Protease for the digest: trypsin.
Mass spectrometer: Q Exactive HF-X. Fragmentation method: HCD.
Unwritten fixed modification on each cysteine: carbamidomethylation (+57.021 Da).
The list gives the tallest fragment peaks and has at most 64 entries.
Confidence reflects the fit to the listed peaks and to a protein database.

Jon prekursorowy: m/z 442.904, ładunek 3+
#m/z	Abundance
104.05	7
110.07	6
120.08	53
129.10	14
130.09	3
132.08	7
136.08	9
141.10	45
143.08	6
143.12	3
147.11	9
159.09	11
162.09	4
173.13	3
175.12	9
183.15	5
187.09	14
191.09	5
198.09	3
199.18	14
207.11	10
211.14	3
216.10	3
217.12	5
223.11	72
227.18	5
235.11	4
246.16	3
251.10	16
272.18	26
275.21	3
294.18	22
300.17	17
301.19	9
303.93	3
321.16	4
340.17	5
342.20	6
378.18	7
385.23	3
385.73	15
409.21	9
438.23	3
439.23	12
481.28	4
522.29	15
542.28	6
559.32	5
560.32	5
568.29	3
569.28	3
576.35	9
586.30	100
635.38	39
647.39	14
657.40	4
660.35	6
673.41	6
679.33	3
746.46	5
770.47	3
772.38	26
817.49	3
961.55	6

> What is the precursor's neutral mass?
The value is 1325.690 Da, the product of (m/z − 1.00728) and 3.

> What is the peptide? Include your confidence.
FSMGSAVAGMLKK - firm

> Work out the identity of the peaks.
imm M = 104.05, imm F = 120.08, y1-H2O = 129.10, y1-NH3 = 130.09, y1 = 147.11, a2 = 207.11, b2 = 235.11, y2 = 275.21, y10++ = 481.28, y5-NH3 = 559.32, y5 = 576.35, y6 = 647.39, y7 = 746.46, y8 = 817.49, y10 = 961.55

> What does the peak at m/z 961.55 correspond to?
m/z 961.55 is labelled y10, which refers to the last 10 residues (GSAVAGMLKK), charge 1+.

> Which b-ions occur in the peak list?
b2.

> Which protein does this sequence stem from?
Complex I assembly factor ACAD9, mitochondrial (Acad9, Q8JZN5), residues 309 to 321.

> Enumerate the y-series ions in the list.
y1, y2, y5, y6, y7, y8 and y10.